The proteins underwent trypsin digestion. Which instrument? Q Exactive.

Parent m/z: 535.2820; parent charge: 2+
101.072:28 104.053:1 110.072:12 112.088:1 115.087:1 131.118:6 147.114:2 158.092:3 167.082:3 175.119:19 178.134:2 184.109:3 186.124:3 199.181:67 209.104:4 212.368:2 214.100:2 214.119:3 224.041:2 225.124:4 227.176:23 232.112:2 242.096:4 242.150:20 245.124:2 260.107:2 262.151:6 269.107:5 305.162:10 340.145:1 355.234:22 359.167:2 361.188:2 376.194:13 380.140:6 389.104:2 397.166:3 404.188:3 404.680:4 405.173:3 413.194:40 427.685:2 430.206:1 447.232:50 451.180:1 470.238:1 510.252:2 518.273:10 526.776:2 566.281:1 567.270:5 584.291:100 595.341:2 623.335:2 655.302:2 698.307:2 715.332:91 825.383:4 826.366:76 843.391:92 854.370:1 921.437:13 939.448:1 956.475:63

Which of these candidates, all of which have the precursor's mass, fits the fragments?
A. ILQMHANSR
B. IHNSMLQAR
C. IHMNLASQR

Answer: A (ILQMHANSR). The number of matched b and y ions is 11 for A, 2 for B and 3 for C.

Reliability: 0.99
Fragment ions:
| m/z | ion |
|---|---|
| 175.119 | y1 |
| 262.151 | y2 |
| 376.194 | y3 |
| 447.232 | y4 |
| 584.291 | y5 |
| 715.332 | y6 |
| 843.391 | y7 |
| 956.475 | y8 |
| 227.176 | b2 |
| 355.234 | b3 |
| 623.335 | b5 |
| 158.092 | y1-NH3 |
| 245.124 | y2-NH3 |
| 359.167 | y3-NH3 |
| 430.206 | y4-NH3 |
| 566.281 | y5-H2O |
| 567.270 | y5-NH3 |
| 698.307 | y6-NH3 |
| 825.383 | y7-H2O |
| 826.366 | y7-NH3 |
| 413.194 | y7-H2O²⁺ |
| 939.448 | y8-NH3 |
| 199.181 | a2 |
| 595.341 | a5 |
| 526.776 | precursor-NH3²⁺ |
| 209.104 | internal HA |
| 232.112 | internal QM-CO |
| 242.150 | internal LQ |
| 260.107 | internal QM |
| 269.107 | internal MH |
| 340.145 | internal MHA |
| 397.166 | internal QMH |
| 510.252 | internal LQMH |
| 101.072 | Q immonium |
| 104.053 | M immonium |
| 110.072 | H immonium |
| 112.088 | R-NH3 immonium |